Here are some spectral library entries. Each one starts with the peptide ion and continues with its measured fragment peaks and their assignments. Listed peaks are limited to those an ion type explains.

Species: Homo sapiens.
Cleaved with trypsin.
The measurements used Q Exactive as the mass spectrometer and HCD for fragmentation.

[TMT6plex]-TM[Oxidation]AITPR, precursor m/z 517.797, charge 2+
158.092(26) y1-NH3
175.119(61) y1
230.170(103) intact tag
255.145(165) y2-NH3
272.171(65) y2
303.223(61) a1
331.218(38) b1
356.193(41) y3-NH3
373.221(10) y3
414.254(15) b2-CH4SO
485.292(134) b3-CH4SO
485.797(999) precursor-CH4SO++
549.290(35) b3
557.339(40) y5
598.376(105) b4-CH4SO
640.378(30) y6-CH4SO
662.374(11) b4
699.425(86) b5-CH4SO
763.423(10) b5
Match probability: 99%